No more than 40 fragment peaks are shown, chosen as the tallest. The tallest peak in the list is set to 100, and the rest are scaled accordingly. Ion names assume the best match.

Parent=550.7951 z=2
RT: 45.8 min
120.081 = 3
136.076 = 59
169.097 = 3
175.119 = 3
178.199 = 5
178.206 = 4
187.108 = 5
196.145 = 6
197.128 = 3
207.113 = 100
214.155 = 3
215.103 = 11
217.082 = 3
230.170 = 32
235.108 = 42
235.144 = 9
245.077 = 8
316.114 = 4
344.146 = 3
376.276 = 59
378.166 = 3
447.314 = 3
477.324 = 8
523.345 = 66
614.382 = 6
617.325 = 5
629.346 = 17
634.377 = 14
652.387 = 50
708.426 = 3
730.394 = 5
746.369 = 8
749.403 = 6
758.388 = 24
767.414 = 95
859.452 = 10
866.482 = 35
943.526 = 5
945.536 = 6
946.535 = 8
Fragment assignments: y(1) +K(tmt) 376.276 | y(2) +F 523.345 | y(3) +E 652.387 | y(4) +D 767.414 | y(5) +V 866.482 | b(2) +AY 235.108 | y(3)-H2O 634.377 | y(4)-H2O 749.403 | a(2) 207.113 | int VD-CO 187.108 | int VD 215.103 | int DE-CO 217.082 | int DE 245.077 | int VDE 344.146 | int YVD 378.166 | immonium F 120.081 | immonium Y 136.076 | intact tag 230.170
Proposed sequence: AYVDEFK(tmt)
Confidence in the match: 99%
Mods: a TMT 6/10/11-plex tag on K7; Elemental formula: C49[13C]4H78N9[15N]O15; Bond coverage: 5 of 6; Protein match: Aminopeptidase B (Rnpep, Q8VCT3); Taxon: Mus musculus; Neutral mass: 1099.576 Da

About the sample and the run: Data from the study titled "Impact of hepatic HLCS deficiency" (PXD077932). Source species: Mus musculus. Conditions of this sample: run type: fraction series; material: liver; genotype: Hlcs floxed; time: 24 h fasted; tmt mix: eGFP-injected control and iCre-injected Hlcs liver knockout; fraction: 11. The peptides come from proteins digested with trypsin. The measurements used Orbitrap Fusion Lumos as the mass spectrometer and HCD for fragmentation.